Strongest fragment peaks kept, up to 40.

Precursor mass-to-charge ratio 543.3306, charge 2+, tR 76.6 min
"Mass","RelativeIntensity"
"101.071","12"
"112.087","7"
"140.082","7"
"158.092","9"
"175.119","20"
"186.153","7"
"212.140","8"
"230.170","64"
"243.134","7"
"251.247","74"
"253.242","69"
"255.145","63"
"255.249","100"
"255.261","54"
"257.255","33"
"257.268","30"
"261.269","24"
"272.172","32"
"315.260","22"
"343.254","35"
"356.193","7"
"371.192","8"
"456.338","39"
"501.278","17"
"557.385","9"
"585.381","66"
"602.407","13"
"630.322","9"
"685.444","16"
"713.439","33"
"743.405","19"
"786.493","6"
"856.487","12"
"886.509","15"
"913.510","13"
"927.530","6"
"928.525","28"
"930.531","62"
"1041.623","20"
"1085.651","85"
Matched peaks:
ion	m/z
imm. Q	101.071
imm. R-NH3	112.087
y1-NH3	158.092
y1	175.119
cleaved tag	230.170
y2-NH3	255.145
y2	272.172
a1	315.260
b1	343.254
y3-NH3	356.193
int. LEQ	371.192
b2	456.338
y4	501.278
a3	557.385
b3	585.381
y5	630.322
a4	685.444
b4	713.439
y6	743.405
prec	1085.651
Best match: (+229.16)-LLEQTPR
Reliability: firm
Other contenders: none close
PTMs: a TMT 6/10/11-plex tag on the N-terminus
Molecular formula: C45[13C]4H85N12[15N]O14
Calculated mass: 1084.6443 Da
Explained intensity: 49%
Bond coverage: 6 of 6
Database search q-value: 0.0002
Precursor neutral mass: 1084.647 Da
Order not shown by the fragments: none

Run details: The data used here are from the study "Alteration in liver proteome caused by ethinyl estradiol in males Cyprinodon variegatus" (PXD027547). This sample is of Cyprinodon variegatus origin. Sample details: run type: fraction series; material: liver; sex: male; TMT mix: 5 ethinyl estradiol 100 ng/L pools and 5 solvent control (DMSO) pools; time: 7 days exposure. Peptides were produced with trypsin as the protease. MS/MS acquired on LTQ Orbitrap Elite.